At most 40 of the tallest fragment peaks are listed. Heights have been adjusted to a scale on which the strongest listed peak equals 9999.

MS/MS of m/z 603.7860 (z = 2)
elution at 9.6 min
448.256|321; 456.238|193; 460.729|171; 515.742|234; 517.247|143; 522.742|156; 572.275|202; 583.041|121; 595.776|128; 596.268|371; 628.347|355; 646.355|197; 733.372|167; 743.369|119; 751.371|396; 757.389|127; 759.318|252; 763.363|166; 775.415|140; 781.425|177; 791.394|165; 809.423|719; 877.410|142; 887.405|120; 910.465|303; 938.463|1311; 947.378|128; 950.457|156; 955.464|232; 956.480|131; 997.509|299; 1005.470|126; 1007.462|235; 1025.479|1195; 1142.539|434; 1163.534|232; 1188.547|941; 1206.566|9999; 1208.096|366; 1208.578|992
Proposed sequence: YRKPTYESY
Reliability: confident
Modified residues: none; Elemental formula: C56H79N13O17; Calculated mass: 1205.5717 Da; Bonds covered: 6 of 8; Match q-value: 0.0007; Organism: Homo sapiens; Order not shown by the fragments: Y1-R2, P4-T5
Annotated peaks:
* 448.256 = b3
* 460.729 = b7-H2O²⁺
* 628.347 = b5-H2O
* 646.355 = b5
* 759.318 = y6
* 781.425 = a6
* 791.394 = b6-H2O
* 809.423 = b6
* 887.405 = y7
* 910.465 = a7
* 938.463 = b7
* 997.509 = a8
* 1007.462 = b8-H2O
* 1025.479 = b8
* 1206.566 = precursor

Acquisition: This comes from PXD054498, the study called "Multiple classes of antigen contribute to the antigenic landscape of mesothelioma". Organism of origin: Homo sapiens. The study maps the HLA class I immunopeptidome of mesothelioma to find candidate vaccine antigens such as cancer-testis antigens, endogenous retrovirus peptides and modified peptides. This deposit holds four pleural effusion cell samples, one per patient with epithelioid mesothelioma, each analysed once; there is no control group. Recorded for this sample: material: pleural effusion cells; clinical group: epithelioid malignant pleural mesothelioma; extract: HLA class I peptides (W6/32 immunoprecipitation). The peptides were not produced by a protease digestion step. Instrument used: Bruker Daltonics timsTOF series.